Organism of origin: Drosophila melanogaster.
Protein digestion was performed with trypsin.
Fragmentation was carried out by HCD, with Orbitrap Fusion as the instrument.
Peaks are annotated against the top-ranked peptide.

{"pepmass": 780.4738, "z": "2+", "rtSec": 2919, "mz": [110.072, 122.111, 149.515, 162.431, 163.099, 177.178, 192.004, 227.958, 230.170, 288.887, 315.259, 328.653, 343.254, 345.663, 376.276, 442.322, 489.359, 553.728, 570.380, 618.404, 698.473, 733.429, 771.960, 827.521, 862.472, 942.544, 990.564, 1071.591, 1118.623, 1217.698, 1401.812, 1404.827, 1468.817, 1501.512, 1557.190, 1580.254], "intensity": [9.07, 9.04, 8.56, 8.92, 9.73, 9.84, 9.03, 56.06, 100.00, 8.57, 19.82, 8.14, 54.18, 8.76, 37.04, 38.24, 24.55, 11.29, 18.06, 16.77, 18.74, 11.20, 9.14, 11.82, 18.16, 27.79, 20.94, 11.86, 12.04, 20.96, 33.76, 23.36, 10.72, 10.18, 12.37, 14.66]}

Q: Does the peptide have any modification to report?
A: Yes (a TMT 6/10/11-plex tag on K4 and a TMT 6/10/11-plex tag on K9).

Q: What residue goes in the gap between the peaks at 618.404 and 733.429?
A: Between the peaks lies a gap of 115.025, matching aspartate (D), for which the residue mass is 115.027.

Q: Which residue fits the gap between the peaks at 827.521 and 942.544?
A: The gap comes to 115.023. The residue that fits is aspartate (D), residue mass 115.027.

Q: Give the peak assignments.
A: 230.170 (whole tag), 376.276 (y1), 489.359 (y2), 618.404 (y3), 698.473 (b4), 733.429 (y4), 771.960 (p-NH3 2+), 827.521 (b5), 862.472 (y5), 942.544 (b6), 1071.591 (b7)

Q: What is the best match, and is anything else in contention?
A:
1. LVQK(tmt)EDELK(tmt) (confidence 0.99)

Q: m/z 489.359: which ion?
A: m/z 489.359 is identified as y2, representing the last 2 residues (LK), charge 1+.

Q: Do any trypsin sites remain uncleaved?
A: Missed sites: 1, after K4.

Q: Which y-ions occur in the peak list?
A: y1, y2, y3, y4 and y5.